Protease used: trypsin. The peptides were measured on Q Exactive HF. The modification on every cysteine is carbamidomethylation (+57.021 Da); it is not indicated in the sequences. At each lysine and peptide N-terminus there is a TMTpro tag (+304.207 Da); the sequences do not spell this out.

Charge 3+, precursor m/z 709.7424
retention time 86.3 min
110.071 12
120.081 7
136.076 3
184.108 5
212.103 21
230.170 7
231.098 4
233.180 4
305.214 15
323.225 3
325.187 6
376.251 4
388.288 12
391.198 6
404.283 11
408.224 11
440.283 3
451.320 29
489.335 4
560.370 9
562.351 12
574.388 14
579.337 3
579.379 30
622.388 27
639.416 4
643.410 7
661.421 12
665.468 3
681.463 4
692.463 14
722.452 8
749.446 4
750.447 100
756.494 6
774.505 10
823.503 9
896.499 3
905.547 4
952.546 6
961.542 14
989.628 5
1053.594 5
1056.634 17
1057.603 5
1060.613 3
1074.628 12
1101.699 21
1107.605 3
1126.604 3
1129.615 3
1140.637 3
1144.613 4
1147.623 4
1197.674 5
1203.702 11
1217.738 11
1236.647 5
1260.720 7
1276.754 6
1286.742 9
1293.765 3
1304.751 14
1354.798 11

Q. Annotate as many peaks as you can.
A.
451.320,y1
579.379,y2
692.463,y3
823.503,y4
952.546,y5
1053.594,y6
404.283,b1
622.388,b3
750.447,b4
961.542,b6
1074.628,b7
562.351,y2-NH3
1057.603,b7-NH3
722.452,a4
184.108,int. PN-CO
212.103,int. PN
231.098,int. TE
325.187,int. PNL
120.081,immonium F
305.214,tag ion

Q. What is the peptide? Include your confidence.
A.
1) VFAQPNLTEMIQK 99%